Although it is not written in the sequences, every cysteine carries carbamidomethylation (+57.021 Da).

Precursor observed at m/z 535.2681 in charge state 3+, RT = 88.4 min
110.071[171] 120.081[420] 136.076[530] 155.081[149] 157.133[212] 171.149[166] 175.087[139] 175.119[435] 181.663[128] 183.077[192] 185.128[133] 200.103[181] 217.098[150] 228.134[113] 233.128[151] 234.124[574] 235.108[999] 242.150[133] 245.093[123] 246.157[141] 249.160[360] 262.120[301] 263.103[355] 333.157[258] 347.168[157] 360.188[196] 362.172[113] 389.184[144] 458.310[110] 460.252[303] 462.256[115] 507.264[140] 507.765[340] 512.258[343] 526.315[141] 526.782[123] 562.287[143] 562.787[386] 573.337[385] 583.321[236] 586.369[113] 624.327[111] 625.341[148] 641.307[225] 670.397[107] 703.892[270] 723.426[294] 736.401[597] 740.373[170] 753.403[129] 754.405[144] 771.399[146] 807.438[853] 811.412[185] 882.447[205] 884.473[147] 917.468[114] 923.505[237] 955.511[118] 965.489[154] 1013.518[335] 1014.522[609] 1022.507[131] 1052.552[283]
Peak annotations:
ion	m/z
Y immonium	136.08
y(1)	175.12
a(2)	249.16
y(4)	512.26
y(5)	641.31
y(8)	882.45
y(7)	811.41
H immonium	110.07
y(6)	740.37
y(9)-CH4SO	965.49
y(10)-CH4SO	1022.51
y(6)-NH3^2	362.17
Proposed peptide: YLGAIGM[+15.9949]AAVEAHER
Confidence: strong, 90%
Modifications: oxidation on M7; Chemical formula: C69H110N20O22S; Theoretical neutral mass: 1602.7824 Da; Bonds covered: 6 of 14; From protein: Probable cysteine desulfurase (csd, P9WQ69); Precursor neutral mass: 1602.782 Da
Probable second peptide in the scan: NFAYLIGDR, 2+, precursor 534.78. Ions: b(2) 262.12, b(3) 333.16, y(3) 347.17, y(4) 460.25, y(5) 573.34, y(6) 736.40, y(7) 807.44

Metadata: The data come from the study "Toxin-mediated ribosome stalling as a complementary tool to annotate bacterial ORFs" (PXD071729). The sample under study is from Mycobacterium tuberculosis H37Rv. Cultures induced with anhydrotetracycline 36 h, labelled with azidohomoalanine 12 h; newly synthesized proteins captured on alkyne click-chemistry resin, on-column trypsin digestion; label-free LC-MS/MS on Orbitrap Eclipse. The sample was digested using trypsin. Run on Orbitrap Eclipse.